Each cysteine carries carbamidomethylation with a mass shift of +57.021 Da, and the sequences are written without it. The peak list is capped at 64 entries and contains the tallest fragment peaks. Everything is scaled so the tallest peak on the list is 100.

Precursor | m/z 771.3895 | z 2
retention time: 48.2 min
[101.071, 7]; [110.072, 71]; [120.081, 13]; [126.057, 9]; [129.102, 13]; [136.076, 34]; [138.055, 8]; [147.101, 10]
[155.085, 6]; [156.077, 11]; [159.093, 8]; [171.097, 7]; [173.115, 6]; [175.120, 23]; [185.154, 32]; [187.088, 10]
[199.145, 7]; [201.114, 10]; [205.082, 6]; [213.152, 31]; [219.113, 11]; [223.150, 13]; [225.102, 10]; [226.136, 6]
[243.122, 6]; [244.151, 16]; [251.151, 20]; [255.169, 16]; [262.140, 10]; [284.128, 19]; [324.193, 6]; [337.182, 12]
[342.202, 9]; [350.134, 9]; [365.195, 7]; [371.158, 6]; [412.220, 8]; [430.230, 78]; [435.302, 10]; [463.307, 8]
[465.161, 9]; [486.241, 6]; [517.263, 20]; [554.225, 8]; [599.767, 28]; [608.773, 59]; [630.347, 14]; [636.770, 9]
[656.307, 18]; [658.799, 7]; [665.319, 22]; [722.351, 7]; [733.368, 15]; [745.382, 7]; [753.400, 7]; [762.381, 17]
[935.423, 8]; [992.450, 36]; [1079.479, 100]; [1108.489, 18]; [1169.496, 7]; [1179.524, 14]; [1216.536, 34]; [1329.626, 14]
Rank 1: VILHSGSDMVQAER
Posterior probability: 0.99
Precursor error: -1.5 ppm
Explained intensity: 44%
Backbone bonds with an ion: 7 of 13
From protein: Complement C3 (C3, P01024)
Location: 330-343
Species: Homo sapiens
Neutral mass: 1540.764 Da
Labelled peaks:
[101.071, 7] [imm. Q]; [110.072, 71] [imm. H]; [120.081, 13] [?]; [126.057, 9] [?]; [129.102, 13] [?]; [136.076, 34] [?]; [138.055, 8] [?]; [147.101, 10] [?]
[155.085, 6] [?]; [156.077, 11] [?]; [159.093, 8] [?]; [171.097, 7] [?]; [173.115, 6] [?]; [175.120, 23] [y1]; [185.154, 32] [?]; [187.088, 10] [?]
[199.145, 7] [?]; [201.114, 10] [?]; [205.082, 6] [?]; [213.152, 31] [?]; [219.113, 11] [?]; [223.150, 13] [?]; [225.102, 10] [?]; [226.136, 6] [?]
[243.122, 6] [?]; [244.151, 16] [?]; [251.151, 20] [internal LH]; [255.169, 16] [?]; [262.140, 10] [?]; [284.128, 19] [?]; [324.193, 6] [?]; [337.182, 12] [?]
[342.202, 9] [?]; [350.134, 9] [?]; [365.195, 7] [?]; [371.158, 6] [?]; [412.220, 8] [?]; [430.230, 78] [?]; [435.302, 10] [?]; [463.307, 8] [b4]
[465.161, 9] [?]; [486.241, 6] [?]; [517.263, 20] [?]; [554.225, 8] [?]; [599.767, 28] [y11-H2O^2]; [608.773, 59] [y11^2]; [630.347, 14] [?]; [636.770, 9] [?]
[656.307, 18] [y12-H2O^2]; [658.799, 7] [?]; [665.319, 22] [y12^2]; [722.351, 7] [?]; [733.368, 15] [y6]; [745.382, 7] [?]; [753.400, 7] [?]; [762.381, 17] [precursor-H2O^2]
[935.423, 8] [y8]; [992.450, 36] [y9]; [1079.479, 100] [y10]; [1108.489, 18] [?]; [1169.496, 7] [?]; [1179.524, 14] [?]; [1216.536, 34] [y11]; [1329.626, 14] [y12]

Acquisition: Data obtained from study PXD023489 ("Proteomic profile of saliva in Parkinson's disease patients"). Sample source (organism): Homo sapiens. Sample details: material: saliva. The sample was digested using trypsin. Tandem mass spectra were obtained on Q Exactive.